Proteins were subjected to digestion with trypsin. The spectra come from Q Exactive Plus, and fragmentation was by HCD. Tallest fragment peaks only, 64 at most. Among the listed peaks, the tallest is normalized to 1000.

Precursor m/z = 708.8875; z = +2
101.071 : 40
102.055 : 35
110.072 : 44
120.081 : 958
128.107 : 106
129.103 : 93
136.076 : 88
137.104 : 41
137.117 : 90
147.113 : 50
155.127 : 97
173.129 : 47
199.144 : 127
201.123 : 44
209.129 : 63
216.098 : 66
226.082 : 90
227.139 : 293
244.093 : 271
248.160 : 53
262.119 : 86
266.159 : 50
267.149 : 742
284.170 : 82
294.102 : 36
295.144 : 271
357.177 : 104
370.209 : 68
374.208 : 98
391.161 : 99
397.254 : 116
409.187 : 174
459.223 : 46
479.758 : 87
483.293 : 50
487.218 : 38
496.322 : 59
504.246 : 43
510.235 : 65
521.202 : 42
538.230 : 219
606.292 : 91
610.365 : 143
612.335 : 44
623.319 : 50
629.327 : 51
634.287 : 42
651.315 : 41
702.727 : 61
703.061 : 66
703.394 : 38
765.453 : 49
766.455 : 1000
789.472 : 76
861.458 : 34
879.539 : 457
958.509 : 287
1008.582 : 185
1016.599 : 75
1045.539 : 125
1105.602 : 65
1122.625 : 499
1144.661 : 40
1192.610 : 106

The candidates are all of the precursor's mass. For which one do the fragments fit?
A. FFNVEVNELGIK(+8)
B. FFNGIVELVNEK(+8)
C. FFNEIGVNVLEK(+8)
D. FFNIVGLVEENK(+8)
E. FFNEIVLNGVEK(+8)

C
Matches (b and y ions) = 5 for A, 8 for B, 13 for C, 6 for D and 10 for E.

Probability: 99%
Assigned peaks: 102.055 Imm-E; 120.081 Imm-F; 137.117 y(1)-18; 155.127 y(1); 216.098 int. NE-28; 226.082 int. NE-18; 244.093 int. NE; 262.119 int. FN; 266.159 y(2)-18; 267.149 a(2); 284.170 y(2); 295.144 b(2); 357.177 int. NEI; 370.209 int. GVNV; 391.161 int. FNE; 397.254 y(3); 409.187 b(3); 496.322 y(4); 504.246 int. FNEI; 510.235 a(4); 521.202 b(4)-17; 538.230 b(4); 610.365 y(5); 623.319 a(5); 634.287 b(5)-17; 651.315 b(5); 766.455 y(7); 879.539 y(8); 1008.582 y(9); 1105.602 y(10)-17; 1122.625 y(10)